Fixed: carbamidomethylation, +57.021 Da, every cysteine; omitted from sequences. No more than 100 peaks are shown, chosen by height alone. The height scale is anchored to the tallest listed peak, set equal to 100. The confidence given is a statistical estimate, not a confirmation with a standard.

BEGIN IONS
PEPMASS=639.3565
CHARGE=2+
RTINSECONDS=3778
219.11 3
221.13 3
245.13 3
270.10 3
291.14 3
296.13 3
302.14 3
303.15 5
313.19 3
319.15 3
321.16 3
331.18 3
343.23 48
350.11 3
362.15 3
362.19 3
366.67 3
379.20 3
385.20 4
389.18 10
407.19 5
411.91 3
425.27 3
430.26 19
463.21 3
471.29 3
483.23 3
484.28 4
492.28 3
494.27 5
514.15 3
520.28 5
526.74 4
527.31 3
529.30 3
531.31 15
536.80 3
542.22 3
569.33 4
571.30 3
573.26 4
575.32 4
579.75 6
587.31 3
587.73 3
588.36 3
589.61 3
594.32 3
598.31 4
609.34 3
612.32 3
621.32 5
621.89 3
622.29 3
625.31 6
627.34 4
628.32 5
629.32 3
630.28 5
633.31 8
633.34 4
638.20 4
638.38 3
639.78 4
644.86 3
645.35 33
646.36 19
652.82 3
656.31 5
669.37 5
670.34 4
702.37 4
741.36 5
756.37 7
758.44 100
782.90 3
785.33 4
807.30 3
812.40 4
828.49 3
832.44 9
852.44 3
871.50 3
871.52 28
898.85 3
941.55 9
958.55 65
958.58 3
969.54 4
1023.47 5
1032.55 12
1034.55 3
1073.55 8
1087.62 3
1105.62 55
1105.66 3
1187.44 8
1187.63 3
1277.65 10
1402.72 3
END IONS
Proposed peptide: ATFSLLNTSPVK
Reliability: 99%
Calculated monoisotopic mass: 1276.7027 Da
Explained intensity: 58%
Neutral mass: 1276.698 Da
Order taken from the database: A1-T2, V11-K12
Labelled peaks:
- y7, 758.44
- y9, 958.55
- y10, 1105.62
- y3, 343.23
- y6, 645.35
- y8, 871.52
- y6 isotope, 646.36
- y4, 430.26
- y5, 531.31
- b10, 1032.55
- b4-H2O, 389.18
- b4, 407.19
- y6-NH3, 628.32
- b5, 520.28
- y6-H2O, 627.34
- a4, 379.20
- b3-H2O, 302.14
- y10-H2O, 1087.62
- y6-NH3 isotope, 629.32
- a5, 492.28

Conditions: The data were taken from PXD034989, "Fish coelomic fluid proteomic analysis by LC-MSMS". Enzymatic digestion was performed using trypsin. Measured on timsTOF Pro.